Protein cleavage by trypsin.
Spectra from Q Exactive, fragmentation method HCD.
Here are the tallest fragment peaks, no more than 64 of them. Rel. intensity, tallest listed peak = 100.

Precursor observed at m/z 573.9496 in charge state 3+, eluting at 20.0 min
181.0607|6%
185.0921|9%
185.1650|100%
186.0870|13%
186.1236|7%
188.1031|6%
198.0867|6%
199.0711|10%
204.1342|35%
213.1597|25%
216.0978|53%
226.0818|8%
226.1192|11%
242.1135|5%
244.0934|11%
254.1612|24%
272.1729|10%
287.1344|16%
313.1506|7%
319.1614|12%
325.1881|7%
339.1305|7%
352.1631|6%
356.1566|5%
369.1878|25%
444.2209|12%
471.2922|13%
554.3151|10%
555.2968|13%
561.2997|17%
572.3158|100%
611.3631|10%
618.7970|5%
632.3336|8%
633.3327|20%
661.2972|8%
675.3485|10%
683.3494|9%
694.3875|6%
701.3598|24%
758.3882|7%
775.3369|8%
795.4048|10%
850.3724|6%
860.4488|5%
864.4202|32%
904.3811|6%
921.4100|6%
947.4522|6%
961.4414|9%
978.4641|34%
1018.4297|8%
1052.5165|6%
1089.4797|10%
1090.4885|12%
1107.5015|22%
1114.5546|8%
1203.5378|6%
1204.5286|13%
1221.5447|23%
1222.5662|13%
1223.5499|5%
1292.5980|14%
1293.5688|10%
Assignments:
m/z 204.1342: y2 +GK
m/z 319.1614: y3 +N[+0.9840]
m/z 572.3158: y5 +PR
m/z 701.3598: y6 +E
m/z 864.4202: y7 +Y
m/z 978.4641: y8 +N
m/z 1107.5015: y9 +E
m/z 1221.5447: y10 +N
m/z 1292.5980: y11 +A
m/z 213.1597: b2 +VI
m/z 186.1236: y2-H2O
m/z 683.3494: y6-H2O
m/z 961.4414: y8-NH3
m/z 1090.4885: y9-NH3
m/z 1203.5378: y10-H2O
m/z 1204.5286: y10-NH3
m/z 185.1650: a2
m/z 186.0870: internal NA
m/z 188.1031: internal TN-CO
m/z 198.0867: internal TN-H2O
m/z 216.0978: internal TN
m/z 226.0818: internal NE-H2O
m/z 244.0934: internal NE
m/z 254.1612: internal PR
m/z 287.1344: internal TNA
m/z 369.1878: internal PRN[+0.9840]
Best candidate: VITNANENYEPRN[+0.9840]GK
Reliability: confident
Other contenders: n/a
Modifications: deamidation on N13
Explained intensity: 66%
Bonds covered: 10 of 14
Stretches of unproven order: V1-I2, T3-N4, P11-R12, G14-K15